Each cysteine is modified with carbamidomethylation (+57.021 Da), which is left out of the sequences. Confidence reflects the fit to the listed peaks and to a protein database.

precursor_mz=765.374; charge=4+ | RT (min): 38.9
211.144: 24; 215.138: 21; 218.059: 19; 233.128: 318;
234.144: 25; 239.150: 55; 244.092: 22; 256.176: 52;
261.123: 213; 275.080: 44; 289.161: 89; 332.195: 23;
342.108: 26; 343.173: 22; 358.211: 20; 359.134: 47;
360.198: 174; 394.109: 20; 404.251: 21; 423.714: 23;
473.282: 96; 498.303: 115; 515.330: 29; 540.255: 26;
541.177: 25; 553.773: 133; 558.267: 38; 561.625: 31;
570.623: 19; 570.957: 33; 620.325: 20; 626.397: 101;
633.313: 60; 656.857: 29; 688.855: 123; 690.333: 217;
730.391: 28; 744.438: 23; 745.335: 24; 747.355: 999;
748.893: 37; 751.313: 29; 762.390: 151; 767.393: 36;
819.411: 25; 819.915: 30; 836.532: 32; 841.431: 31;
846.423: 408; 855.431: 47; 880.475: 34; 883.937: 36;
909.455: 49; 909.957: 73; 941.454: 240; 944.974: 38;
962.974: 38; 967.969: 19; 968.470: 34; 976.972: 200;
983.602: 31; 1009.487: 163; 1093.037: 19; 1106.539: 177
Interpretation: VRLEKPLFM[Oxidation]MDFWGDAPYVGGCIAGGR
Confidence: 50%
Other candidates: VRLEKPLFMM[Oxidation]DFWGDAPYVGGCIAGGR (prob. 45%)
Localization is not certain.
Taxon: Coprothermobacter proteolyticus
Precursor neutral mass: 3057.467 Da
Ion assignments, taking the likeliest candidate: y3 at 289.161; y4 at 360.198; y5 at 473.282; y6 at 633.313; y7 at 690.333; y8 at 747.355; y9 at 846.423; y9²⁺ at 423.714; y10 at 1009.487; y11 at 1106.539; y11²⁺ at 553.773; b2 at 256.176; b4 at 498.303; b5 at 626.397; b7 at 836.532; b8 at 983.602; b11²⁺ at 688.855; b12²⁺ at 762.390; b13²⁺ at 855.431; b13³⁺ at 570.623; b14²⁺ at 883.937; b15²⁺ at 941.454; b16²⁺ at 976.972; y4-NH3 at 343.173; b2-NH3 at 239.150; b16-H2O²⁺ at 967.969; int PL at 211.144; int GC at 218.059; int PY-CO at 233.128; int GDA at 244.092; int PY at 261.123; int GGC at 275.080; int PLF at 358.211; int WGD at 359.134; int M[Oxidation]MD at 394.109; int FM[Oxidation]MD at 541.177; int PLFM[Oxidation]MD at 751.313; b13³⁺ isotope at 570.957; b16-H2O²⁺ isotope at 968.470

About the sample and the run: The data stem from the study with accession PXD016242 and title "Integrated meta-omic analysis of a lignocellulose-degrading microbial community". Recorded for this sample: organism: SEM1b microbial consortium (Ruminiclostridium thermocellum, Coprothermobacter proteolyticus, Methanothermobacter thermautotrophicus and others); material: cells from culture; medium: spruce cellulose medium; time: 18 h. Digest: trypsin. The spectra come from Q Exactive, and fragmentation was by HCD.